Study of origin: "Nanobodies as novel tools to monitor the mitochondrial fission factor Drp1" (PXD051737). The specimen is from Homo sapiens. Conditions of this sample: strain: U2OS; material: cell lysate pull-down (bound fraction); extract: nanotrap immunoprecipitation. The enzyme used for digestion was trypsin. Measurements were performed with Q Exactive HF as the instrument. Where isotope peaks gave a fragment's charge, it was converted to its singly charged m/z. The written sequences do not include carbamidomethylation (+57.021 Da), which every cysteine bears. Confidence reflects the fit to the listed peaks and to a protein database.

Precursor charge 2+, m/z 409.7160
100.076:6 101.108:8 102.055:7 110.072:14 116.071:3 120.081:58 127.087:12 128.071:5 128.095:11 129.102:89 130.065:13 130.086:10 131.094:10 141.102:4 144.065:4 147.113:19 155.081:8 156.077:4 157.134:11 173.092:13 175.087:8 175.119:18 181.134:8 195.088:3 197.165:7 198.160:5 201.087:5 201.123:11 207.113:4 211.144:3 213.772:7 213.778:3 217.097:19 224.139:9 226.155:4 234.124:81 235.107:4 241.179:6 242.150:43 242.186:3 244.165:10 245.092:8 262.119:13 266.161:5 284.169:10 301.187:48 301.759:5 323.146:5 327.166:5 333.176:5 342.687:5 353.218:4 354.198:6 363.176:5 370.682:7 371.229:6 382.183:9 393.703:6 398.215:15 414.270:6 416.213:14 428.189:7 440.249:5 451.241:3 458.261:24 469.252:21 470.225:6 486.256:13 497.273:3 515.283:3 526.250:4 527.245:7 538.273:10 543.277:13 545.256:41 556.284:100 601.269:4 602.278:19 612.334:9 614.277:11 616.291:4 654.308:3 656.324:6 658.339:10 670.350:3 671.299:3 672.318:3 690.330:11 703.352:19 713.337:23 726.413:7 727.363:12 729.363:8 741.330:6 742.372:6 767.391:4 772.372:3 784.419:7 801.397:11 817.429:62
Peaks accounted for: 147.113 y1, 242.150 b2, 672.318 b6, 129.102 y1-H2O, 130.086 y1-NH3, 224.139 b2-H2O, 654.308 b6-H2O, 101.108 immonium K, 102.055 immonium E
Shortlist: {"QIVSEDK": 0.25, "KLEDDAK": 0.10}
More than one peptide fits the precursor and some of the fragments.